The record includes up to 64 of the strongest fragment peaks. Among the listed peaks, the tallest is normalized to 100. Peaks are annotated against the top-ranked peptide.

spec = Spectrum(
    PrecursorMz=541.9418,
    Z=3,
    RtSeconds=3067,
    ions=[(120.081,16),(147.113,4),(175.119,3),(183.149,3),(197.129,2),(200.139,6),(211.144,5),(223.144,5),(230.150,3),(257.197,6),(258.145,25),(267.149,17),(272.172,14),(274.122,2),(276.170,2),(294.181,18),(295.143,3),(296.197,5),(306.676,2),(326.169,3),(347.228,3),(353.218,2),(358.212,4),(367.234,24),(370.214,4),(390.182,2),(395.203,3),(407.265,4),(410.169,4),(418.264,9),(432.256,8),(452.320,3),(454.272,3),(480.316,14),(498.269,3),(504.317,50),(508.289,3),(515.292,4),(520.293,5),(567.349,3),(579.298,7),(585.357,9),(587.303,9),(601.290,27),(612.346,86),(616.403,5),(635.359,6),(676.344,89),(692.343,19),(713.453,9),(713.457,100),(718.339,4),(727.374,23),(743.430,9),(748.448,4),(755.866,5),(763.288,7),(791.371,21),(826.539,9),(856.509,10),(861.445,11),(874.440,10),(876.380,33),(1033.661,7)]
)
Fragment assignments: 147.113: y(1) +K, 294.181: y(2) +F, 407.265: y(3) +L, 504.317: y(4) +P, 635.359: y(5) +M, 748.448: y(6) +L, 755.866: y(12)^2, 274.122: b(2) +LC[Carbamidomethyl], 876.380: b(7), 276.170: y(2)-H2O, 120.081: imm(F)
Peptide: LC[Carbamidomethyl]TKEEDLMPLFK
Confidence: 99%
Runners-up: none
Formula: C72H118N16O22S2 | Share of listed intensity explained: 18% | Bond coverage: 8 of 12 | Protein match: Biotin carboxylase (CHLRE_08g359350v5, A0A2K3DGE7) | Organism: Chlamydomonas reinhardtii | Neutral mass: 1622.804 Da | Order taken from the database: T3-D7

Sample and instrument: Material from Chlamydomonas reinhardtii was analysed. Sample details: material: cells, membrane-enriched pellet; treatment: UV-B; time: 16 h; medium: High Salt Medium. Peptides were generated by digestion with trypsin. Instrument: Q Exactive HF.